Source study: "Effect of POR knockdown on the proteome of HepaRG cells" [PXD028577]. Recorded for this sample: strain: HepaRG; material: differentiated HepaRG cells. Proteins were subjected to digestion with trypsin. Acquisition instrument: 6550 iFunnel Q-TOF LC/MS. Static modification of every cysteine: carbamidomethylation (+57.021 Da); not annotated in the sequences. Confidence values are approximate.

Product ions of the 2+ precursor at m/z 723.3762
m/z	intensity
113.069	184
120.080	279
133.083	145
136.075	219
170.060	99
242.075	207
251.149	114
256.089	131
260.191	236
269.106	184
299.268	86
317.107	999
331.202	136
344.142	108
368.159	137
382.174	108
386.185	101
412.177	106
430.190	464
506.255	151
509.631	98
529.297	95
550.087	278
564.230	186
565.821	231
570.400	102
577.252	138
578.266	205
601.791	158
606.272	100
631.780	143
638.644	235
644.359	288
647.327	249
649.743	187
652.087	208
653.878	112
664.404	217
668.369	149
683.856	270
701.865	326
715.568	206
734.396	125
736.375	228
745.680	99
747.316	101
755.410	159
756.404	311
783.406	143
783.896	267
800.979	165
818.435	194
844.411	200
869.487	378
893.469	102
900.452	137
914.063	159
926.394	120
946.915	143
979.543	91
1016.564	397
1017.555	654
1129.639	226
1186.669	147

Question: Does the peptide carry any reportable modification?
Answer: Yes, the peptide has carbamylation on the N-terminus.

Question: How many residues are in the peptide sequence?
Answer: 12 residues long.

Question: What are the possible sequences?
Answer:
  [Carbamyl]-DTGIFLDLMHLK, probability 90%

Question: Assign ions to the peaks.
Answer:
m/z 317.11: b3
m/z 430.19: b4
m/z 1016.56: y8
m/z 869.49: y7
m/z 756.40: y6
m/z 644.36: y11++
m/z 120.08: F immonium
m/z 1129.64: y9
m/z 242.08: b2-H2O
m/z 1186.67: y10
m/z 577.25: b5
m/z 900.45: b8-H2O
m/z 412.18: b4-H2O

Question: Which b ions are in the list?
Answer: b3, b4 and b5.